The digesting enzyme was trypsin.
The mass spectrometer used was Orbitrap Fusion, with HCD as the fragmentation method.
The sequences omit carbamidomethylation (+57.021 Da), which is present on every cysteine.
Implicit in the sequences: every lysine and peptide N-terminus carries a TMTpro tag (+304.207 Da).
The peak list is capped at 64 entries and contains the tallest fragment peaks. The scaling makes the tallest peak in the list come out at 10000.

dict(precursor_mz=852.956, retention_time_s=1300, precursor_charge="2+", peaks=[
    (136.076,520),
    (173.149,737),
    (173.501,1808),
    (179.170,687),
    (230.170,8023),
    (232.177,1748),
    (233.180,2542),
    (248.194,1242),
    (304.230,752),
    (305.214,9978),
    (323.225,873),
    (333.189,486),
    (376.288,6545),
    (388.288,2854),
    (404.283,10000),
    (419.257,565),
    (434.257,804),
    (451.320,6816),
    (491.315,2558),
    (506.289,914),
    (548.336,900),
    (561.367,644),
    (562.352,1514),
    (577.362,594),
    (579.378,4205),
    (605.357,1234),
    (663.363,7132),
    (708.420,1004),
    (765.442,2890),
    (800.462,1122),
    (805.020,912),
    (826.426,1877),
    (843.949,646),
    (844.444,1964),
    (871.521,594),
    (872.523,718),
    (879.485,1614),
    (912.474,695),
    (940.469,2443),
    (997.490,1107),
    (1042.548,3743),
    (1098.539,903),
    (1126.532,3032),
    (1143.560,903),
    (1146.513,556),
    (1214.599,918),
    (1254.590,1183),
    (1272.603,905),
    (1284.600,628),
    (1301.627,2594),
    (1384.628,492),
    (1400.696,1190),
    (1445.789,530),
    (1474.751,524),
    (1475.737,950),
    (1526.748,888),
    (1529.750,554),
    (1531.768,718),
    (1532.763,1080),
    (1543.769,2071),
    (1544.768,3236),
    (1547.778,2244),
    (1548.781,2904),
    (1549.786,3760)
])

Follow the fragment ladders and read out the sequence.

The precursor ion (m/z 852.956, charge 2+) has a neutral mass of 1703.897 Da.

With water plus a proton (19.018) as the starting point, the y ladder from the C-terminus reads:
y1 451.320: +432.302 = K(+304.21)
y2 579.378: +128.058 = Q
y3 708.420: +129.042 = E
y4 765.442: +57.022 = G
y5 879.485: +114.043 = N
y6 1042.548: +163.063 = Y
y8 1214.599: +172.051 = possibly D + G
y9 1301.627: +87.028 = S
From the last y ion up to MH+: 403.28 = V with the terminal +304.21

Series: b; read from: N-terminus; start: a proton (1.007):
b1 404.283: +403.276 = V with the terminal +304.21
b2 491.315: +87.032 = S
b3 548.336: +57.021 = G
b4 663.363: +115.027 = D
b5 826.426: +163.063 = Y
b6 940.469: +114.043 = N
b7 997.490: +57.021 = G
b8 1126.532: +129.042 = E
b9 1254.590: +128.058 = Q
From the end of the b ladder to the whole peptide (MH+, less water): 432.30 = K(+304.21)

The peptide assignment is VSGDYNGEQK, for which the calculated mass is 1703.898 Da.

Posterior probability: 99%
Fragment ions:
m/z 136.076: immonium Y
m/z 305.214: tag ion
m/z 376.288: a(1)
m/z 404.283: b(1)
m/z 451.320: y(1)
m/z 491.315: b(2)
m/z 548.336: b(3)
m/z 561.367: y(2)-H2O
m/z 562.352: y(2)-NH3
m/z 579.378: y(2)
m/z 663.363: b(4)
m/z 708.420: y(3)
m/z 765.442: y(4)
m/z 826.426: b(5)
m/z 843.949: precursor-H2O++
m/z 844.444: precursor-NH3++
m/z 879.485: y(5)
m/z 912.474: a(6)
m/z 940.469: b(6)
m/z 997.490: b(7)
m/z 1042.548: y(6)
m/z 1098.539: a(8)
m/z 1126.532: b(8)
m/z 1214.599: y(8)
m/z 1254.590: b(9)
m/z 1284.600: y(9)-NH3
m/z 1301.627: y(9)